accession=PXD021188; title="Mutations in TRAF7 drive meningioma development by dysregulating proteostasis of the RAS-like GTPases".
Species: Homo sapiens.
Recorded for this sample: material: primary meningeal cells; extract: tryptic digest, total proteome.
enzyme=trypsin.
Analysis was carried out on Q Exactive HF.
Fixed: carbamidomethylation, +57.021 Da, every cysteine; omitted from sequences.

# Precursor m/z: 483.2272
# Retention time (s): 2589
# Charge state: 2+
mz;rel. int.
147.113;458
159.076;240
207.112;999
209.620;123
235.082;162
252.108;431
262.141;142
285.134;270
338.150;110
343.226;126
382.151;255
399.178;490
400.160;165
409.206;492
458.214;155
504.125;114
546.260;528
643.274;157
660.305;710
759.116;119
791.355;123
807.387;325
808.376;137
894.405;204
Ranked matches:
- ASFNHFDK (confidence 99%)
Elemental formula: C44H60N12O13
Theoretical neutral mass: 964.4403 Da
Share of listed intensity explained: 66%
Backbone bonds with an ion: 7 of 7
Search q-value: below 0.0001
Taxon: Homo sapiens
Neutral mass: 964.440 Da
Residues whose order the peaks leave open: none
Identified fragments: 660.305 -> y5, 546.260 -> y4, 409.206 -> y3, 399.178 -> internal FNH, 147.113 -> y1, 252.108 -> internal NH, 807.387 -> y6, 285.134 -> internal HF, 159.076 -> b2, 894.405 -> y7, 400.160 -> internal HFD, 643.274 -> y5-NH3, 262.141 -> y2